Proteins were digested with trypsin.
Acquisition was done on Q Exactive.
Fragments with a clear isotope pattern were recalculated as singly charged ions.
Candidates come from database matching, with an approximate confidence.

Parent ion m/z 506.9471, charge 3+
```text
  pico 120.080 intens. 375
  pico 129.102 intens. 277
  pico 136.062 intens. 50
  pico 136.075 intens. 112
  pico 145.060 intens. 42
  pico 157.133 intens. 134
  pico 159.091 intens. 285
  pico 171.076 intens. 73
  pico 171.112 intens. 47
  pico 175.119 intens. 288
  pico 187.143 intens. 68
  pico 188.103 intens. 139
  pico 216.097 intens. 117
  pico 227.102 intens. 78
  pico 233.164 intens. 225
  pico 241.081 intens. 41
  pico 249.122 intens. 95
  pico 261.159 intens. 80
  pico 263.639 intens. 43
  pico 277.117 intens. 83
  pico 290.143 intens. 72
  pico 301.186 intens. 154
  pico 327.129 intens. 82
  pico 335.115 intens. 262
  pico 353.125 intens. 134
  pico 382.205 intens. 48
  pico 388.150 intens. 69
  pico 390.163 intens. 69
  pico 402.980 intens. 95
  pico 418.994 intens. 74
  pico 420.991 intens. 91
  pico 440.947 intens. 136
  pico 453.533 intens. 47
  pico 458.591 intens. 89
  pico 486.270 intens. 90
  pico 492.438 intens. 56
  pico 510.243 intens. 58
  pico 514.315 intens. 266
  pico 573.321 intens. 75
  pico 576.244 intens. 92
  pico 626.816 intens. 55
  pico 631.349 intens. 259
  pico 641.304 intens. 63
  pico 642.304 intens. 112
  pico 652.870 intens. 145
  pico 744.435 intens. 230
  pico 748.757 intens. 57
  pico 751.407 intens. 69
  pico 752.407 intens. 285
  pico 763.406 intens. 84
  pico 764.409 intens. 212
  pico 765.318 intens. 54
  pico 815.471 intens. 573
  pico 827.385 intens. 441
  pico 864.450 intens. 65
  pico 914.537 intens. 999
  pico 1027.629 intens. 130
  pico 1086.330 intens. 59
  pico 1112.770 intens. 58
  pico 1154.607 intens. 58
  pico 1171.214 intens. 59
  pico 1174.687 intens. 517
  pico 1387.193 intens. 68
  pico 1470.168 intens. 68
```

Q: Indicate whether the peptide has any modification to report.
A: No modification to report.

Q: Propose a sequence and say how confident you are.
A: NTEFIVALNKVDR - confident

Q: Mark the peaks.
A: 120.080 imm F | 171.112 int(VA) | 175.119 y1 | 188.103 a2 | 216.097 b2 | 233.164 int(FI-CO) | 249.122 int(EF-CO) | 261.159 int(FI) | 277.117 int(EF) | 290.143 y2 | 327.129 b3-H2O | 514.315 y9²⁺ | 631.349 y5 | 744.435 y6 | 815.471 y7 | 914.537 y8 | 1027.629 y9 | 1174.687 y10

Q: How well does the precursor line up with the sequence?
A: Referenced to the computed m/z of 506.9473, the error is -0.5 ppm.

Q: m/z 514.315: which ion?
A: The peak at m/z 514.315 belongs to y9²⁺, i.e. the last 9 residues (IVALNKVDR), charge 2+.

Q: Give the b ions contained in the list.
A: b2.

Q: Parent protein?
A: Eukaryotic translation initiation factor 5B (AT9943_LOCUS5686, A0A7G2E3E1), residues 820 to 832; it is shared, with other genes numbering 6.